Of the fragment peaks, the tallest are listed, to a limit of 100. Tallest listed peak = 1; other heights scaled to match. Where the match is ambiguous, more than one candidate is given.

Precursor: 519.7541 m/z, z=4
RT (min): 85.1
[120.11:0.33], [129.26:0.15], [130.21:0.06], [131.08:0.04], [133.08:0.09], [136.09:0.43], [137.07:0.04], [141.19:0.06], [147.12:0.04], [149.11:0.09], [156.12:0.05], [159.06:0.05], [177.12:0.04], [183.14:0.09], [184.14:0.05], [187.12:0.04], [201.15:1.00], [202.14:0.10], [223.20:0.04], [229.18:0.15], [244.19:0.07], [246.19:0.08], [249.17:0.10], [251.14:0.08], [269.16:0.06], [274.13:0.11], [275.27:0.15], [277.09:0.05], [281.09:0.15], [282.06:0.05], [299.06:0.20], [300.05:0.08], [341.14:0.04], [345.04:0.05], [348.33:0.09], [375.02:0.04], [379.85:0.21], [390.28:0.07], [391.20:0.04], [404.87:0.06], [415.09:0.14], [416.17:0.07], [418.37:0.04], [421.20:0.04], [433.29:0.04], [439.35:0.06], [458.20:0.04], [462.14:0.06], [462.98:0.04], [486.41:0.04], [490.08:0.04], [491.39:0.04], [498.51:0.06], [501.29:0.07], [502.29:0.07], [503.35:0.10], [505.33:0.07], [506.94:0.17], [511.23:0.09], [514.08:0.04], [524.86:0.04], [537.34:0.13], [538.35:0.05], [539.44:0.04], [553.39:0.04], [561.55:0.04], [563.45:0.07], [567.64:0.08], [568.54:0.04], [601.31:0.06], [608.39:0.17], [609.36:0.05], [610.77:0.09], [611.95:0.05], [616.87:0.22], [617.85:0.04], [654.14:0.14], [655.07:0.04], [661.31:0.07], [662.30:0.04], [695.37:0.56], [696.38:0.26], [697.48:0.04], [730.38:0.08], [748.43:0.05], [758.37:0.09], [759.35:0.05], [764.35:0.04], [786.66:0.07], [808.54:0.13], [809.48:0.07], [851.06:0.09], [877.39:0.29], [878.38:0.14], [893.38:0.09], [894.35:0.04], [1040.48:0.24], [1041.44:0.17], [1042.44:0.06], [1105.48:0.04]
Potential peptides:
- DLFEERGEEYLSAFDKK - high
PTMs: none
Share of listed intensity explained: 41%
Source protein: Protein PRRC2B (PRRC2B, Q5JSZ5)
Residues: 795-811
Measured neutral mass: 2074.987 Da
Ions assigned: 147.12: y1 | 275.27: y2 | 390.28: y3 | 537.34: y4 | 608.39: y5 | 695.37: y6 | 808.54: y7 | 486.41: y8²⁺ | 851.06: y14²⁺ | 616.87: y15³⁺ | 229.18: b2 | 505.33: b4 | 1105.48: b9 | 553.39: b9²⁺ | 201.15: a2 | 348.33: a3 or y6²⁺ | 120.11: immonium F | 136.09: immonium Y | 538.35: y4 13C | 609.36: y5 13C | 696.38: y6 13C | 809.48: y7 13C

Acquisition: Digestion protease: trypsin. The instrument in this experiment was Orbitrap Fusion; ions were fragmented by HCD. Expect fragment mass errors of up to 0.5 m/z.